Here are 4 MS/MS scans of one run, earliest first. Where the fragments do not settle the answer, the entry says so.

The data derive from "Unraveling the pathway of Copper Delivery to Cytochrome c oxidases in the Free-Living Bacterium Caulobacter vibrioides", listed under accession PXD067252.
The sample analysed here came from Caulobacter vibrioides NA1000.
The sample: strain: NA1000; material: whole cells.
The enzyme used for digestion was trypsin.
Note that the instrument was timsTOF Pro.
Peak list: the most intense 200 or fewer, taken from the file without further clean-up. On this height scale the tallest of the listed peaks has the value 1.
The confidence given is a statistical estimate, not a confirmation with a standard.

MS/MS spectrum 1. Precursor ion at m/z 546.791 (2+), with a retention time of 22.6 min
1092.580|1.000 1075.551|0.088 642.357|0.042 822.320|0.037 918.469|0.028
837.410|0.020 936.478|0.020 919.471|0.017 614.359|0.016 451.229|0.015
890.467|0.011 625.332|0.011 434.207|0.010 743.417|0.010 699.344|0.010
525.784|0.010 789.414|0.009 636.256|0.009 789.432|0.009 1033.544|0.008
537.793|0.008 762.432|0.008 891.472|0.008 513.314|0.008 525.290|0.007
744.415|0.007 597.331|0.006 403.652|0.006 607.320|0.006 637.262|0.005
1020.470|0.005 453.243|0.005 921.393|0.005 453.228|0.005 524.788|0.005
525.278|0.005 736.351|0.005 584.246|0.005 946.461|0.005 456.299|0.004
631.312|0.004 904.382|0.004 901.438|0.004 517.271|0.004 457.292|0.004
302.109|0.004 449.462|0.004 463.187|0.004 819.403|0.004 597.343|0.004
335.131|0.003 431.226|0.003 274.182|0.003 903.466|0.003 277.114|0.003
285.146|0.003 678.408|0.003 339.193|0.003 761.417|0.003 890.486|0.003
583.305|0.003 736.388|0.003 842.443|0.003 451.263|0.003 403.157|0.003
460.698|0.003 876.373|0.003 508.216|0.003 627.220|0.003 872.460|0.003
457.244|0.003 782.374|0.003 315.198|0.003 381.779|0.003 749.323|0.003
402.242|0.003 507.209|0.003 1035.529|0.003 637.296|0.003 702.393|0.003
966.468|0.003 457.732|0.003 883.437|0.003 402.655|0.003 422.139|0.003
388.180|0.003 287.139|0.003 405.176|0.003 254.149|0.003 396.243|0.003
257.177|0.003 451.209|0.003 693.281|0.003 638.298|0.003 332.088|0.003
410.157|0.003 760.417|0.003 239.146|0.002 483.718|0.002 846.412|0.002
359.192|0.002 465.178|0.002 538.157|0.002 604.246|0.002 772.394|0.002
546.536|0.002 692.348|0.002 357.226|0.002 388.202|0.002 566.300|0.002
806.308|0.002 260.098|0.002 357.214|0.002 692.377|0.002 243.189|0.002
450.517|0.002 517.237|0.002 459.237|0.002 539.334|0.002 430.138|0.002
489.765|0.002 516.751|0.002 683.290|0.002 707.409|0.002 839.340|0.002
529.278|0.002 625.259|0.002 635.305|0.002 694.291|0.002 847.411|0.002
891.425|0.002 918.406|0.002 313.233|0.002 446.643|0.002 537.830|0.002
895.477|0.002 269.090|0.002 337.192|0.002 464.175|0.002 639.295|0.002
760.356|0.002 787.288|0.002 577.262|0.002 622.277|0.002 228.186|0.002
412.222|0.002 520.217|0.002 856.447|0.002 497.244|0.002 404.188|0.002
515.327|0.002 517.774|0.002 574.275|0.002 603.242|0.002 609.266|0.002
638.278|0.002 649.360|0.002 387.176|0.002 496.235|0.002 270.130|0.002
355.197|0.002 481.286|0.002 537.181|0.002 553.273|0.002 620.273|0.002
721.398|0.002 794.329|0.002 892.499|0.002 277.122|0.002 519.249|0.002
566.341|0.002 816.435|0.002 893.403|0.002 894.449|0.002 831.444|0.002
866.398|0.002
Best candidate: RVTVGEFER, 0.90
Mods: none
Formula: C47H77N15O15
Intensity explained: 68%
Backbone bonds with an ion: 8 of 8
Neutral mass: 1091.567 Da
Peak labels: 287.14 y2-17, 357.23 b3, 434.21 y3-17, 451.23 y3, 513.31 b5, 537.79 parent-18(2+), 614.36 a6, 620.27 y5-17, 625.33 b6-17, 637.30 y5, 642.36 b6, 772.39 b7-17, 789.43 b7, 819.40 y7-18, 837.41 y7, 890.47 a8, 891.47 a8 iso1, 901.44 b8-17, 918.47 b8, 919.47 b8 iso1, 936.48 y8, 1092.58 parent

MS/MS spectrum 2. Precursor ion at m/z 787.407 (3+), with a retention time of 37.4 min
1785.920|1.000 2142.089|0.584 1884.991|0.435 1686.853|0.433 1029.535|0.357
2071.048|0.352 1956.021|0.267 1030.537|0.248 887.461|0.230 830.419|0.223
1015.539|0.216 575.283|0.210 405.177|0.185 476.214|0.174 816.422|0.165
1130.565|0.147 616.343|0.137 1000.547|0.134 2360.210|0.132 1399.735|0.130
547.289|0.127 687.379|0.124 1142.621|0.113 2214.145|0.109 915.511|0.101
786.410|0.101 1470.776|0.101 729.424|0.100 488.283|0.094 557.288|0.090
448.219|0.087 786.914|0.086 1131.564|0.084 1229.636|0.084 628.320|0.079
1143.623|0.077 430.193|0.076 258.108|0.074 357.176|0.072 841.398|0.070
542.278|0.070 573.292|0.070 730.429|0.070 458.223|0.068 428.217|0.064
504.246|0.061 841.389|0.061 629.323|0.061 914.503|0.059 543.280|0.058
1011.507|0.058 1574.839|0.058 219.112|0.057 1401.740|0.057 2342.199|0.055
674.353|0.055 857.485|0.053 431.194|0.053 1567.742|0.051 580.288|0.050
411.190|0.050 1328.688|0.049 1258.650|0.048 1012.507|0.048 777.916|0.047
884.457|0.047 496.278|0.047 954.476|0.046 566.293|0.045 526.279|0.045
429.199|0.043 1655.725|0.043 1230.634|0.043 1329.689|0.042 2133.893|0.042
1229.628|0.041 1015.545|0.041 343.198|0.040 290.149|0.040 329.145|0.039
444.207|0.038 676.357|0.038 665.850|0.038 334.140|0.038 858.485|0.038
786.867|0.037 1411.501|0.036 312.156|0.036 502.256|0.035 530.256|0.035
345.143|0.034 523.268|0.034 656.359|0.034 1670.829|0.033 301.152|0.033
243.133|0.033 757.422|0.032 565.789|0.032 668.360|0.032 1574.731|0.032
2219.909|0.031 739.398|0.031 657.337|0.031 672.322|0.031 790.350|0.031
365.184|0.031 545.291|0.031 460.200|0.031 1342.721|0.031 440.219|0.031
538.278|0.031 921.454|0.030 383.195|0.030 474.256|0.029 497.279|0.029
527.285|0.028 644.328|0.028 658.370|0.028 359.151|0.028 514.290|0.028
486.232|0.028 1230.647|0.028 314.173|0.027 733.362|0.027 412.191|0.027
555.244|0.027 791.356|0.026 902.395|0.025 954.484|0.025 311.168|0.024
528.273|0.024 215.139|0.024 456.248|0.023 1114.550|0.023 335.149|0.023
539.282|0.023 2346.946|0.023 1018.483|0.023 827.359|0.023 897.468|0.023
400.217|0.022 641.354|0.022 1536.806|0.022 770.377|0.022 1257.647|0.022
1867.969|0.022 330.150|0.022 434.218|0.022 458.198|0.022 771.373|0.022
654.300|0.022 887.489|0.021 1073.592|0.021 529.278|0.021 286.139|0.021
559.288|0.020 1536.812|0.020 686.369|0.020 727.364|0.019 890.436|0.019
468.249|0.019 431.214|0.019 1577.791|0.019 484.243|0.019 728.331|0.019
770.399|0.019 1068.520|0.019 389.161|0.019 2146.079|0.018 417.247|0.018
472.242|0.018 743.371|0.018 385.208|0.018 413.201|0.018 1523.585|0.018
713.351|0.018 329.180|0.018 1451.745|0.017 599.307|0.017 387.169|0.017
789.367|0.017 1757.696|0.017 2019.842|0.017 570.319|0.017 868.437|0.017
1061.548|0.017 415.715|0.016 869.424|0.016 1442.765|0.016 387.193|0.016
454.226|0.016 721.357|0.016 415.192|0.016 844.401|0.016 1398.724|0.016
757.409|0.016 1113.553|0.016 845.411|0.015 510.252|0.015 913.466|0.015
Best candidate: FAADAVVDTAGIVNGKPGEIVC[Carbamidomethyl]R picked at isotope +1, 0.75
Neutral mass: 2359.199 Da (M+1 peak)
Peak labels: 219.11 b2, 290.15 b3, 335.15 y2, 387.17 b4-18, 405.18 b4, 415.72 y7(2+), 434.22 y3, 448.22 a5, 458.20 b5-18, 476.21 b5, 547.29 a6, 575.28 b6, 674.35 b7, 733.36 y6, 789.37 b8, 830.42 y7, 884.46 y17-17(2+), 890.44 b9, 954.48 b20-18(2+), 1015.54 y9, 1018.48 b11, 1113.55 b12-18, 1114.55 b12-18 iso1
Probably mixed in: ELADIDGQIQAEIR (2+), giving 243.13 b2, 314.17 b3, 417.25 y3, 429.20 b4, 488.28 y4, 616.34 y5, 729.42 y6, 857.49 y7, 914.50 y8, 1029.54 y9, 1142.62 y10, 1257.65 y11, 1328.69 y12

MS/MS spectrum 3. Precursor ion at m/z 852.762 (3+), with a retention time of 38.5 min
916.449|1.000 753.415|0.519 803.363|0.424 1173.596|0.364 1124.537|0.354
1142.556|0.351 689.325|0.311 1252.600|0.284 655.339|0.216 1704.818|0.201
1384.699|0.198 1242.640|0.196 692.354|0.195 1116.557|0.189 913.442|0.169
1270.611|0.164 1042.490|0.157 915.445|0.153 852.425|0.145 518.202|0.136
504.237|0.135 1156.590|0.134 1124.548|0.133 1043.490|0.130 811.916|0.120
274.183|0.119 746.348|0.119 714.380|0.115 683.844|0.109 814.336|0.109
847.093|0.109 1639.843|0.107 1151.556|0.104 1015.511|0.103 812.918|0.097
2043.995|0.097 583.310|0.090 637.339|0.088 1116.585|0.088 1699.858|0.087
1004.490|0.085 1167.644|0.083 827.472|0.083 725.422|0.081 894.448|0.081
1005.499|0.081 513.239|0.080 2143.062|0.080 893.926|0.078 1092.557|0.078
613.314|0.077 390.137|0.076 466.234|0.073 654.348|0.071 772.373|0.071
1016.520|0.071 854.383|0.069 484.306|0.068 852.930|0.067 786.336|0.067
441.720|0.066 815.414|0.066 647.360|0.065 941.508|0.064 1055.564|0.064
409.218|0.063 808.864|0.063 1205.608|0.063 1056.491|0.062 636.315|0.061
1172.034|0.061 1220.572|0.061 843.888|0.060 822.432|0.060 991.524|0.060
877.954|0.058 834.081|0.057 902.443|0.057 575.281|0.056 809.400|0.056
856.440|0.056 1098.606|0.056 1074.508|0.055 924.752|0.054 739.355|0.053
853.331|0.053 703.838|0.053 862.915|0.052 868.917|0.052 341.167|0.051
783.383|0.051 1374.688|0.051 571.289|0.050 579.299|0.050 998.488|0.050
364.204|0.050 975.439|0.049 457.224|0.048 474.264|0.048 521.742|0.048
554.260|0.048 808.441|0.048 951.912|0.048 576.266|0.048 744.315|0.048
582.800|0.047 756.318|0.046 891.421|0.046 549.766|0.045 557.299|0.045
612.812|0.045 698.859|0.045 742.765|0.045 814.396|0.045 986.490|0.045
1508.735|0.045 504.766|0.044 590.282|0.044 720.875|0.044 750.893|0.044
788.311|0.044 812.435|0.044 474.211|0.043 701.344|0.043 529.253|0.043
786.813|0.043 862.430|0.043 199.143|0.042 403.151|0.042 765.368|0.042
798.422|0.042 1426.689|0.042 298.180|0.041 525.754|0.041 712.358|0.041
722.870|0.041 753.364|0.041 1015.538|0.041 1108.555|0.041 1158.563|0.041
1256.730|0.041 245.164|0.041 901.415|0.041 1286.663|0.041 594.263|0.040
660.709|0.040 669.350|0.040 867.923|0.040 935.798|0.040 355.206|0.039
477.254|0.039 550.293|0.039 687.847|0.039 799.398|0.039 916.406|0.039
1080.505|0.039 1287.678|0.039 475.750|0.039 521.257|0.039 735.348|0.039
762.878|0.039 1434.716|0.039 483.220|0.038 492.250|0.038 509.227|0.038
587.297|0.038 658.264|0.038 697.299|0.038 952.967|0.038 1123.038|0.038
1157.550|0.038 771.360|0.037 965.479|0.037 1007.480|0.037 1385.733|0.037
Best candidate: VPVTADAVC[Carbamidomethyl]QTQLGTVINNADDVR, 0.99
Mods: carbamidomethylation on C9
Formula: C106H178N32O39S
Intensity explained: 38%
Backbone bonds with an ion: 16 of 23
Neutral mass: 2555.264 Da
Peak labels: 274.18 y2, 504.24 y4, 518.20 internal-C[Carbamidomethyl]QTQ, 575.28 y5, 583.31 b6, 587.30 y11(2+), 654.35 b7, 689.33 y6, 698.86 y13-18(2+), 725.42 a8, 753.42 b8, 786.34 y7-17, 803.36 y7, 822.43 y15(2+), 847.09 parent-17(3+), 893.93 y16-17(2+), 902.44 y16(2+), 913.44 b9, 916.45 y8, 998.49 y9-17, 1015.51 y9, 1016.52 y9 iso1, 1080.51 y20(2+), 1116.56 y10, 1124.54 b11-18, 1142.56 b11, 1173.60 y11, 1220.57 y23-17(2+), 1252.60 b12-18, 1270.61 b12, 1286.66 y12

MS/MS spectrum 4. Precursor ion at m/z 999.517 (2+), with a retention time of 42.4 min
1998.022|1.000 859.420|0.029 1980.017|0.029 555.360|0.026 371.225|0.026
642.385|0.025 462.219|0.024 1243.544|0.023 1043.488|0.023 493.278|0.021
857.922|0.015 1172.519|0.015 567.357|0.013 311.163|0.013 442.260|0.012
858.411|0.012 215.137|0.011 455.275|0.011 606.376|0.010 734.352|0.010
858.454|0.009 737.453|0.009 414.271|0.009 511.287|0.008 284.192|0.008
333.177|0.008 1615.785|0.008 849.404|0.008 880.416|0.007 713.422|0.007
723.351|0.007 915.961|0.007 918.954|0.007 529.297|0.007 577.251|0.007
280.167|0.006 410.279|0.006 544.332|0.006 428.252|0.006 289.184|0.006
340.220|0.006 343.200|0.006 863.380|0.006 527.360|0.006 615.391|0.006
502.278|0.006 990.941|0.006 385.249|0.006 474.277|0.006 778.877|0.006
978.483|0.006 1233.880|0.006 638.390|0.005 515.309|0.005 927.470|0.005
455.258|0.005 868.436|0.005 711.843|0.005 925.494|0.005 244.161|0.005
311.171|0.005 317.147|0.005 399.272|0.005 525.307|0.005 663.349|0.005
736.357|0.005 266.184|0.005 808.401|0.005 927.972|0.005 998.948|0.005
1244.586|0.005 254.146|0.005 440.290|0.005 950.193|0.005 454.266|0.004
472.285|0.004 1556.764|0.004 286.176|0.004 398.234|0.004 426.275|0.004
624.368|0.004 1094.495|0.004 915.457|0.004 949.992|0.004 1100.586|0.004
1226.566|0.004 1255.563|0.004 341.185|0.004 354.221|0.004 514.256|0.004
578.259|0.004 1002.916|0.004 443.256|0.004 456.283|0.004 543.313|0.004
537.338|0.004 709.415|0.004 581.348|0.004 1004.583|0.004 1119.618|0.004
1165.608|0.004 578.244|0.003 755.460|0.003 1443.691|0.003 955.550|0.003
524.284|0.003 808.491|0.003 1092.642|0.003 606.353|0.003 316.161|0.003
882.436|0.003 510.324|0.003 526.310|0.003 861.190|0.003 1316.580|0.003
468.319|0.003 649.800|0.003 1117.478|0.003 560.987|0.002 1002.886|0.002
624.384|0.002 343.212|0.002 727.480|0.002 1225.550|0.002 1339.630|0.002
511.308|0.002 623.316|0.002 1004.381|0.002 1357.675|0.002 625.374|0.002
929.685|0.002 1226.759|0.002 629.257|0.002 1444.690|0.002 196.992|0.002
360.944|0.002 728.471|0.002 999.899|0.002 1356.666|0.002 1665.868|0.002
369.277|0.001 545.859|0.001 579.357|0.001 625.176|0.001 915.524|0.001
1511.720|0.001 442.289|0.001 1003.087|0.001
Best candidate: VALTGLSIAEYFRDEEGK, 0.90
Mods: none
Formula: C89H140N22O30
Intensity explained: 69%
Backbone bonds with an ion: 13 of 17
Neutral mass: 1997.019 Da
Peak labels: 266.18 b3-18, 284.19 b3, 333.18 y3, 385.25 b4, 414.27 a5, 442.26 b5, 462.22 y4, 537.34 b6-18, 555.36 b6, 577.25 y5, 578.24 y9-17(2+), 578.26 y5 iso1, 624.37 b7-18, 625.37 b7-18 iso1, 642.39 b7, 737.45 b8-18, 755.46 b8, 778.88 y13(2+), 808.49 b9-18, 849.40 y15-17(2+), 857.92 y15(2+), 863.38 y7-17, 880.42 y7, 949.99 y17(2+), 955.55 b10, 1043.49 y8, 1100.59 b11-18, 1172.52 y9, 1225.55 y10-18, 1243.54 y10, 1339.63 y11-17, 1356.67 y11, 1357.68 y11 iso1, 1443.69 y12, 1444.69 y12 iso1, 1556.76 y13, 1665.87 b15, 1998.02 parent